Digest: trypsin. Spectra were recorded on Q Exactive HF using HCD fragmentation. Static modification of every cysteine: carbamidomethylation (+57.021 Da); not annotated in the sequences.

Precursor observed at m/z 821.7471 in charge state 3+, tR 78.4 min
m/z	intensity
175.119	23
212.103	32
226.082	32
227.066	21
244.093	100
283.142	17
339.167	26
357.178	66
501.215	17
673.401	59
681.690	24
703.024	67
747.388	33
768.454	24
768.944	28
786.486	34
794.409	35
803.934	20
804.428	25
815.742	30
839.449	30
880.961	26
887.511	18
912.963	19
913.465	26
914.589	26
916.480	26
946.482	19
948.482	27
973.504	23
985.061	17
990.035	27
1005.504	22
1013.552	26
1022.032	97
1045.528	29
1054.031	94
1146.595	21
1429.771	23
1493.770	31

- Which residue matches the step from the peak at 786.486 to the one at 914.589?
  A residue mass of 128.095, that of lysine (K), matches the observed gap of 128.103.

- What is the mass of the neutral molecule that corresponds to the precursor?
  2462.219 Da, where the mass equals 3 times (m/z − 1.00728).

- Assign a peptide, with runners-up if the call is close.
  QDLPNAM[Oxidation]AISEM[Oxidation]TDKLGLQSLR
Confidence: 99%

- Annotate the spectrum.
  y1+ at 175.119 | y6+ at 673.401 | y7+ at 786.486 | y8+ at 914.589 | y13+ at 1493.770 | y13++ at 747.388 | y14++ at 803.934 | y15++ at 839.449 | y16++ at 912.963 | y17++ at 948.482 | y18++ at 1005.504 | y19++ at 1054.031 | y19+++ at 703.024 | b2+ at 244.093 | b3+ at 357.178 | y13-CH4SO+ at 1429.771 | y16-CH4SO++ at 880.961 | y17-CH4SO++ at 916.480 | y18-CH4SO++ at 973.504 | y19-CH4SO++ at 1022.032 | y19-NH3++ at 1045.528 | b2-H2O+ at 226.082 | b2-NH3+ at 227.066 | b3-H2O+ at 339.167 | precursor-H2O+++ at 815.742 | internal PN at 212.103 | internal PNA at 283.142 | internal PNAM[Oxidation]A at 501.215 | y14++ M+1 at 804.428 | y16++ M+1 at 913.465